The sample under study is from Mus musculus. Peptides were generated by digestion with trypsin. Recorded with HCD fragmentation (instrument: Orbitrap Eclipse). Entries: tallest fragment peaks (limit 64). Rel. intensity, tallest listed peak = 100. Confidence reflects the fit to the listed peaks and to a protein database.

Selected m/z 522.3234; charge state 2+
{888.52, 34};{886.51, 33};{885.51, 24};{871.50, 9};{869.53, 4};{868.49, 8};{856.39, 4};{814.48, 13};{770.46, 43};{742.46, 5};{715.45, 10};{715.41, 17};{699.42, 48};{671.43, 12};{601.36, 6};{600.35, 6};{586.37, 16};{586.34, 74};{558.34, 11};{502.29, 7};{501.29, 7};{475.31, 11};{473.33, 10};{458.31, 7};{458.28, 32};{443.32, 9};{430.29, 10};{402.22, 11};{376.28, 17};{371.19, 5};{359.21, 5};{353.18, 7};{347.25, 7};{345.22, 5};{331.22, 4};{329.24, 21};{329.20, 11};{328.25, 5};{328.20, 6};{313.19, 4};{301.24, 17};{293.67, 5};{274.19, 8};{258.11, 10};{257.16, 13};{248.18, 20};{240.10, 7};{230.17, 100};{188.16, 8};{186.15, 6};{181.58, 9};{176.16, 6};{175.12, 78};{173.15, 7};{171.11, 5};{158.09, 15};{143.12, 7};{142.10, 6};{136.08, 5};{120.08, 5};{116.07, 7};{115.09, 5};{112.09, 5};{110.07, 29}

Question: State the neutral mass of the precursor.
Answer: 1042.632 Da; that is (m/z − 1.00728) times 2.

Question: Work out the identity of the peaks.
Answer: 230.17 whole tag | 175.12 y1 | 586.34 b3 | 699.42 b4 | 770.46 b5 | 458.28 b2 | 329.24 b1 | 715.41 y6 | 301.24 a1 | 586.37 y5 | 158.09 y1-NH3 | 257.16 y2-NH3 | 671.43 a4 | 558.34 a3 | 258.11 internal EQ | 430.29 a2 | 274.19 y2 | 353.18 internal EQL-H2O | 240.10 internal EQ-H2O | 458.31 y4 | 143.12 internal AV-CO | 328.20 y3-NH3 | 345.22 y3 | 171.11 internal AV | 371.19 internal EQL | 742.46 a5 | 112.09 imm. R-NH3 | 313.19 internal QLA | 869.53 b6

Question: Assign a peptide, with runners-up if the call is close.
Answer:
- [TMT6plex]-VEQLAVR - 99%

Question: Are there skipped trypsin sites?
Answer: Zero.

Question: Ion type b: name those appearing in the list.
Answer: b1, b2, b3, b4, b5 and b6.